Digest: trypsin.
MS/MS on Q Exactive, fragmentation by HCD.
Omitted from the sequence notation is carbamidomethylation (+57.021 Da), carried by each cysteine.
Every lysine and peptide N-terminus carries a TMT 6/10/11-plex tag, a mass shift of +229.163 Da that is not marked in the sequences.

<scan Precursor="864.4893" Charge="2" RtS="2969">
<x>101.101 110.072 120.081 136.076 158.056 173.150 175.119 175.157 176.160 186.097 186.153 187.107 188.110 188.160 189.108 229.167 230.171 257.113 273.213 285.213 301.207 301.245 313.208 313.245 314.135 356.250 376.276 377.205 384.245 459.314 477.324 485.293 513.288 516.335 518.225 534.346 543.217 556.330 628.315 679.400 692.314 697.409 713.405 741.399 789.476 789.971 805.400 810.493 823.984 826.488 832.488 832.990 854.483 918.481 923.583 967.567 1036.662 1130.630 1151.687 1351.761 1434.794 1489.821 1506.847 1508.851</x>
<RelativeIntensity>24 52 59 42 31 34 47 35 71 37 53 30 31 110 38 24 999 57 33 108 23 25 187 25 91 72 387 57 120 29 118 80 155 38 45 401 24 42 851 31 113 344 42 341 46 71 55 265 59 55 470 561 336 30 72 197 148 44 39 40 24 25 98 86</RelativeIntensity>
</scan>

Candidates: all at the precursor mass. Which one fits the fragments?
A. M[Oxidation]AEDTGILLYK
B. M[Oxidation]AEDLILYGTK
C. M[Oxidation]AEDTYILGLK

Answer: B
The b and y ions that match come to 6 for A, 13 for B and 6 for C.

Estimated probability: 99%
Interpreted peaks: y1 = 376.276, y2 = 477.324, y3 = 534.346, y4 = 697.409, y5 = 810.493, y6 = 923.583, y7 = 1036.662, y8 = 1151.687, y10 = 1351.761, b1 = 377.205, b4 = 692.314, b5 = 805.400, b6 = 918.481, y2-H2O = 459.314, y3-H2O = 516.335, y4-H2O = 679.400, b2-CH4SO = 384.245, b3-CH4SO = 513.288, b4-CH4SO = 628.315, b5-CH4SO = 741.399, b6-CH4SO = 854.483, b7-CH4SO = 967.567, b8-CH4SO = 1130.630, precursor-CH4SO++ = 832.488, immonium Y = 136.076, tag ion = 230.171, precursor-CH4SO++ iso1 = 832.990